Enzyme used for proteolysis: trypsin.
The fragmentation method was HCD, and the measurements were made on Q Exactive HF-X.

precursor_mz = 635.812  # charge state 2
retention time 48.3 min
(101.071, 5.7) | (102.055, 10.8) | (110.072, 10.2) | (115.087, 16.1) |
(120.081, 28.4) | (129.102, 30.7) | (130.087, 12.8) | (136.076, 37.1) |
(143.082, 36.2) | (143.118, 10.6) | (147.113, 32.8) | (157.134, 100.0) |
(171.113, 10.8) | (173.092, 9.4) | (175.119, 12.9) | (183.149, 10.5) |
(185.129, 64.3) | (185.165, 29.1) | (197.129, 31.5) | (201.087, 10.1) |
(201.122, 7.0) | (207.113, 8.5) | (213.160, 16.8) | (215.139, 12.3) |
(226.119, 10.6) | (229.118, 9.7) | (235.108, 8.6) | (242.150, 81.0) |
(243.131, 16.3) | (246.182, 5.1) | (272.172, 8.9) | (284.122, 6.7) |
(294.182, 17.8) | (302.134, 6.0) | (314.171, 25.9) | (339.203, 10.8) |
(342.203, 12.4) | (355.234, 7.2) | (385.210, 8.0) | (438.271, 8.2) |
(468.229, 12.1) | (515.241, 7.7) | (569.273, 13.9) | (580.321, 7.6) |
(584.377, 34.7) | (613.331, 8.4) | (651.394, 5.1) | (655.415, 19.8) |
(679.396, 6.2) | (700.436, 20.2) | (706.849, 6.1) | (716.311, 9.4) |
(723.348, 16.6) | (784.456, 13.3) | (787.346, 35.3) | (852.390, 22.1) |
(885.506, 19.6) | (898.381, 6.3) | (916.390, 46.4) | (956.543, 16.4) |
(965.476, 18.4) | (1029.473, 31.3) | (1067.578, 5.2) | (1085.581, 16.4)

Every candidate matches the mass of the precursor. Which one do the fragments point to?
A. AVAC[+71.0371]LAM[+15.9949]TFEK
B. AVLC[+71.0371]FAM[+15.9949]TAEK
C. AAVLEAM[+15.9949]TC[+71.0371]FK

C (AAVLEAM[+15.9949]TC[+71.0371]FK). Matched fragment ions of the b and y series: 5 for A, 2 for B and 12 for C.

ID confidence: highly likely, 90%
Interpreted peaks:
  102.055 immonium E
  115.087 a2
  120.081 immonium F
  129.102 y1-H2O
  130.087 y1-NH3
  143.082 b2
  147.113 y1
  242.150 b3
  294.182 y2
  314.171 internal-LEA
  342.203 internal-VLE
  355.234 b4
  468.229 y3
  515.241 y8 2+
  569.273 y4
  716.311 y5
  723.348 y6-CH4SO
  787.346 y6
  852.390 y7-CH4SO
  898.381 y7-H2O
  916.390 y7
  965.476 y8-CH4SO
  1029.473 y8